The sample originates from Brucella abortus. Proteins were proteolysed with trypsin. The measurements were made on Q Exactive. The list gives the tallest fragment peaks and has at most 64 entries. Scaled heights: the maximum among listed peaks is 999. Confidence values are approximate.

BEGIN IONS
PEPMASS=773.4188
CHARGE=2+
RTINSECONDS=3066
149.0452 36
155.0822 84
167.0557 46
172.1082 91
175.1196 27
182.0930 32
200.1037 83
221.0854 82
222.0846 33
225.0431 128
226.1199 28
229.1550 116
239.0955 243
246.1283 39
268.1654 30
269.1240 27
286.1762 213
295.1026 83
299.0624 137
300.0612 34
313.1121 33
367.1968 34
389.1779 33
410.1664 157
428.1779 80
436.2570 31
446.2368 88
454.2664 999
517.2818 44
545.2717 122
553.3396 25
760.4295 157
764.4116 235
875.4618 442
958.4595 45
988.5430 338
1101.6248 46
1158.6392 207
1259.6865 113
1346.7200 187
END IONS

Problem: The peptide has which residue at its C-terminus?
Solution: R = arginine.

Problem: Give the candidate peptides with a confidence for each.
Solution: QASTGLIDSNLGTLR
P(correct): 0.99

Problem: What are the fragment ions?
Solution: 172.1082 (a2); 175.1196 (y1); 182.0930 (b2-18); 200.1037 (b2); 269.1240 (b3-18); 428.1779 (b5-17); 760.4295 (y7); 764.4116 (precursor-18^2); 875.4618 (y8); 988.5430 (y9); 1101.6248 (y10); 1158.6392 (y11); 1259.6865 (y12); 1346.7200 (y13)

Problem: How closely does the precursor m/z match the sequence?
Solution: From the calculated m/z, 773.4152, an error of +4.7 ppm follows.

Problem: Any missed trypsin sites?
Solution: No site was missed.